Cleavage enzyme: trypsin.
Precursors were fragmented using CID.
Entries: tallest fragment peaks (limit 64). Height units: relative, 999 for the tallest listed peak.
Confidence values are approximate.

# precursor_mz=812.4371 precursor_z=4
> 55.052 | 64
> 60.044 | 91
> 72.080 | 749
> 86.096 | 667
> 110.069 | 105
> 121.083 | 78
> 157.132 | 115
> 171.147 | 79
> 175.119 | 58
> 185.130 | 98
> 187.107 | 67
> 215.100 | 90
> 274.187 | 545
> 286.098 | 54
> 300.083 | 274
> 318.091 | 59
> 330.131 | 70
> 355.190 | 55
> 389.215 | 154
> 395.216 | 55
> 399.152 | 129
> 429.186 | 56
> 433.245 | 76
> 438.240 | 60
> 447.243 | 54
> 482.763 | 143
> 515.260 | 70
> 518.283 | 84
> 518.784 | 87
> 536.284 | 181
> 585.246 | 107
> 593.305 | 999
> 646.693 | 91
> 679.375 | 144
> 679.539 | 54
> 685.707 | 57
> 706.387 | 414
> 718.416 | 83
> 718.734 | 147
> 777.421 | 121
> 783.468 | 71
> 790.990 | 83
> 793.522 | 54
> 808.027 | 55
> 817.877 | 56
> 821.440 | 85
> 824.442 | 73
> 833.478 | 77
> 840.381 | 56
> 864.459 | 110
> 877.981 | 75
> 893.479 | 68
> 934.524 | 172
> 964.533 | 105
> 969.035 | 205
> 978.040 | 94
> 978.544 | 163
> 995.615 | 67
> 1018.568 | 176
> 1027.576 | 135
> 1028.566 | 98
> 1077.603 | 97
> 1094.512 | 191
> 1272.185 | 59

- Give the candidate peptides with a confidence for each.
  ATTHGLQLAAALDAAVHILSVVDDSALGFDVR
Probability: 99%

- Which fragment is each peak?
  175.12 = y1; 274.19 = y2; 389.22 = y3; 536.28 = y4; 593.31 = y5; 706.39 = y6; 777.42 = y7; 864.46 = y8; 1094.51 = y10; 893.48 = b9; 447.24 = b9++; 482.76 = b10++; 518.28 = b11++; 821.44 = b17++; 877.98 = b18++; 934.52 = b19++; 978.04 = b20++; 1027.58 = b21++; 718.42 = b22+++; 438.24 = b9-H2O++; 969.04 = b20-H2O++; 1018.57 = b21-H2O++; 157.13 = internal LA-CO; 185.13 = internal LA; 187.11 = internal SV; 300.08 = internal DDS-H2O; 318.09 = internal DDS; 330.13 = internal VDD; 60.04 = imm S; 72.08 = imm V; 86.10 = imm L/I; 518.78 = b11++ 13C; 978.54 = b20++ 13C